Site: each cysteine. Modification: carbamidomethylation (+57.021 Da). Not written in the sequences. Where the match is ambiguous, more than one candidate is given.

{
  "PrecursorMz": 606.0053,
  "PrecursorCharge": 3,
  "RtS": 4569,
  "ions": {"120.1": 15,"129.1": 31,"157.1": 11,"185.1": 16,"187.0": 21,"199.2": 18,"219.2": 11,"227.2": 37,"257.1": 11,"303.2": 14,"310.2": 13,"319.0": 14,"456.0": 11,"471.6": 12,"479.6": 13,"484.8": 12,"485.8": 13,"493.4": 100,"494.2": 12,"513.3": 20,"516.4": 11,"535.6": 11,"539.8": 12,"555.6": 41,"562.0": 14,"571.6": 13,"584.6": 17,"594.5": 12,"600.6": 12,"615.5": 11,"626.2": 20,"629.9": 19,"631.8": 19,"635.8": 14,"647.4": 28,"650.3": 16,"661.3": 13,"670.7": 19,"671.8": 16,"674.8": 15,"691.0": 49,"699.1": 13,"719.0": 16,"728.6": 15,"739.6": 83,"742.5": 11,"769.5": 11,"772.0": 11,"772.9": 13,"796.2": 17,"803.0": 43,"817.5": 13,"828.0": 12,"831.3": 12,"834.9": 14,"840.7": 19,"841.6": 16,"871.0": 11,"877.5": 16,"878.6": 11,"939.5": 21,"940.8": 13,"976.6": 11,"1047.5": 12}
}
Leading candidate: TRAEVLVAVTEMELVR
Posterior probability: 99%
Mods: none; Chemical formula: C78H138N22O25S; Calculated mass: 1814.9924 Da; Share of listed intensity explained: 14%; Bond coverage: 6 of 15; From protein: LON peptidase substrate-binding domain-containing protein (BK022_18675, A0A1S1P367); Location: 198-213; Protein's organism: Methylorubrum extorquens
Assignments: 516.4 is y4, 647.4 is y5, 877.5 is y7, 976.6 is y8, 1047.5 is y9, 769.5 is b7, 840.7 is b8, 939.5 is b9, 772.0 is b14++, 157.1 is y1-H2O, 878.6 is y7 13C

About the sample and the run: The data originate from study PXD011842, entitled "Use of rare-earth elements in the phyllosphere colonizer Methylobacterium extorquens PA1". Sample source (organism): Methylorubrum extorquens PA1. Sample conditions: strain: PA1; material: bacterial cells. Enzyme: trypsin. MS2 spectra: HCD, acquired on Orbitrap Fusion. Fragments were measured at unit resolution, so match them within 0.5 m/z.